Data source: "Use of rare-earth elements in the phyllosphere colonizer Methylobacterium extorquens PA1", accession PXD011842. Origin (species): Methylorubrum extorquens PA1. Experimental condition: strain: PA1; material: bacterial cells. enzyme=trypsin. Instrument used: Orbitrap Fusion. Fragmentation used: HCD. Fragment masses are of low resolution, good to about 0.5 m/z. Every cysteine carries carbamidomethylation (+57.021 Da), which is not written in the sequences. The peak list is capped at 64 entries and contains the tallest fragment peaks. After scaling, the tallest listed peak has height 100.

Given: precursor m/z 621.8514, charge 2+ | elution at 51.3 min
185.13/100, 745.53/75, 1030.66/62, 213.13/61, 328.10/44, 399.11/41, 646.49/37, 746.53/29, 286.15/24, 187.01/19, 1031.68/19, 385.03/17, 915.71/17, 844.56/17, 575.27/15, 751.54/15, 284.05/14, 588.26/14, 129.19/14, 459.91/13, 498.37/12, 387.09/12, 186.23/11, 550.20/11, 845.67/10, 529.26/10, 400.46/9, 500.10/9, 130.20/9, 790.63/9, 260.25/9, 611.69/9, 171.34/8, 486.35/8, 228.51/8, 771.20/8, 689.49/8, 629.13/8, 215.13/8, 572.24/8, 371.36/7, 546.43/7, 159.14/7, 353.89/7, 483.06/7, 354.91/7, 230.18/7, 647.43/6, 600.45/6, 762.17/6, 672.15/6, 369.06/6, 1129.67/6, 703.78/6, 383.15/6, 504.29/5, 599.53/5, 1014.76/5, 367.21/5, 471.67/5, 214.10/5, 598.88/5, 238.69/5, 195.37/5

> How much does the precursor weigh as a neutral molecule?
Subtract 1.00728 from the m/z and multiply the result by 2: 1241.688 Da.

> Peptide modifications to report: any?
None.

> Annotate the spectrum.
260.25 -> y2+, 575.27 -> y5+, 646.49 -> y6+, 745.53 -> y7+, 844.56 -> y8+, 915.71 -> y9+, 1030.66 -> y10+, 1129.67 -> y11+, 213.13 -> b2+, 328.10 -> b3+, 399.11 -> b4+, 498.37 -> b5+, 129.19 -> y1-H2O+, 195.37 -> b2-H2O+, 185.13 -> a2+, 371.36 -> a4+, 647.43 -> y6+ isotope, 746.53 -> y7+ isotope, 845.67 -> y8+ isotope, 1031.68 -> y10+ isotope

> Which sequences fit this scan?
IVDAVVADEAIK
Reliability: 99%